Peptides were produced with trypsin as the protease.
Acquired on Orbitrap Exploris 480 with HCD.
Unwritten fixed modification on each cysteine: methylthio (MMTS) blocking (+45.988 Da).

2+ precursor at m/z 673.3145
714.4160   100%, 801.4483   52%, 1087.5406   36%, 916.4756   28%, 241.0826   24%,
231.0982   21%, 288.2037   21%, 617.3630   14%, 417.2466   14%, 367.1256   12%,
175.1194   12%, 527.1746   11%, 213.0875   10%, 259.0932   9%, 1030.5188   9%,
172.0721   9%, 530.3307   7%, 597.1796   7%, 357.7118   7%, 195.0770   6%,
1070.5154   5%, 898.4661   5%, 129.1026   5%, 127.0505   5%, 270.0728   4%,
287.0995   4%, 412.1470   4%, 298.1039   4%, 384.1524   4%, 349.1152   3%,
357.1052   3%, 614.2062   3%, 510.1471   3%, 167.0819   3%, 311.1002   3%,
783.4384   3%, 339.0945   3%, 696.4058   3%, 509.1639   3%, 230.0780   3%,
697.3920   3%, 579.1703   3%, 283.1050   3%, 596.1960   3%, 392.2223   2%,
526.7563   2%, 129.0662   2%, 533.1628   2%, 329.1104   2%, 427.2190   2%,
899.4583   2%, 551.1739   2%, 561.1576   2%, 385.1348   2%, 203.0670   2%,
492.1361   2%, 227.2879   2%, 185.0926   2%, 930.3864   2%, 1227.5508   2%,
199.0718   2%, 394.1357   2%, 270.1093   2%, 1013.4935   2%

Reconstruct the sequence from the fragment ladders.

Charge 2+ and m/z 673.3145 put the neutral mass of the precursor at 1344.614 Da.

y series, reading in from the C-terminus, initial value water plus a proton (19.018):
y1 175.1194: +156.1016 = R
y2 288.2037: +113.0843 = L/I
y3 417.2466: +129.0429 = E
y4 530.3307: +113.0841 = L/I
y5 617.3630: +87.0323 = S
y6 714.4160: +97.0530 = P
y7 801.4483: +87.0323 = S
y8 916.4756: +115.0273 = D
y9 1030.5188: +114.0432 = N
y10 1087.5406: +57.0218 = G
Whole peptide (MH+) minus the last y ion: 258.08 = possibly E + E

Combined: <gap 258.08>GNDSPSLELR. These steps give only the mass of each gap. L = Leu or Ile.

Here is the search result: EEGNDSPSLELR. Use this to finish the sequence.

258.08 Da is EE, whose residues add up to 258.085.
Total: 1344.616 Da calculated, 1344.614 Da from the precursor.

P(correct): 99%
Annotated peaks: internal SP-H2O = 167.08, internal GN = 172.07, y1+ = 175.12, internal SP = 185.09, internal DS = 203.07, internal ND = 230.08, a2+ = 231.10, b2-H2O+ = 241.08, b2+ = 259.09, internal GND = 287.10, y2+ = 288.20, b3-H2O+ = 298.10, y6++ = 357.71, y7-H2O++ = 392.22, b4-H2O+ = 412.15, y3+ = 417.25, internal PSLE = 427.22, b5-H2O+ = 527.17, y4+ = 530.33, b6-H2O+ = 614.21, y5+ = 617.36, y6-H2O+ = 696.41, y6-NH3+ = 697.39, y6+ = 714.42, y7-H2O+ = 783.44, y7+ = 801.45, y8-H2O+ = 898.47, y8+ = 916.48, y9-NH3+ = 1013.49, y9+ = 1030.52, y10-NH3+ = 1070.52, y10+ = 1087.54